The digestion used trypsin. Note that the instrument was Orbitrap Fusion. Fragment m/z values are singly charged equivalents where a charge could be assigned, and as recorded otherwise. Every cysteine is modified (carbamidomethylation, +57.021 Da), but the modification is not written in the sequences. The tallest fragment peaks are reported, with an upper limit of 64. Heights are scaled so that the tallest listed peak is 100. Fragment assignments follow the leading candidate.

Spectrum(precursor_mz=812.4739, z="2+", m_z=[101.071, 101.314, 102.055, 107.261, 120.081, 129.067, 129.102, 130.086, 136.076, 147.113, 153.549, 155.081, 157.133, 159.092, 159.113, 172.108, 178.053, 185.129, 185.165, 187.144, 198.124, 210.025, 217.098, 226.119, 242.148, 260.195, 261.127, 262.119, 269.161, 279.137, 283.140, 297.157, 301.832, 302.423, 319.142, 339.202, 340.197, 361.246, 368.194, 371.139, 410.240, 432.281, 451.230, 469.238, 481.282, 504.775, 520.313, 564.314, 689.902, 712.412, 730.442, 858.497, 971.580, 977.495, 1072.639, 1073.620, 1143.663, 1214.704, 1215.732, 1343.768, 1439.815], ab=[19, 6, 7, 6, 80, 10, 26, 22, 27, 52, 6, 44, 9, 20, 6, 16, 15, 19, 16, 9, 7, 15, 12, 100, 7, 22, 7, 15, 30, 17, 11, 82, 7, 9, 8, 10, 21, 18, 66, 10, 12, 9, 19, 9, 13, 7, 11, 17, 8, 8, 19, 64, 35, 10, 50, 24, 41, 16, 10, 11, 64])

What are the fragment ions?
147.113 y(1); 260.195 y(2); 361.246 y(3); 432.281 y(4); 730.442 y(7); 858.497 y(8); 971.580 y(9); 1072.639 y(10); 1143.663 y(11); 1214.704 y(12); 1439.815 y(15); 185.129 b(2); 339.202 b(4); 410.240 b(5); 481.282 b(6); 129.102 y(1)-H2O; 130.086 y(1)-NH3; 157.133 a(2); 226.119 internal-APG; 297.157 internal-APGA; 368.194 internal-PGAAA; 469.238 internal-PGAAAT; 101.071 imm Q

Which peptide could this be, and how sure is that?
LAPGAAATIQANLATLK [firm]

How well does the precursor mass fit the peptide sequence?
Calculation gives m/z 812.4751, hence an error of -1.4 ppm.

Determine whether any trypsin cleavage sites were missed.
It has none.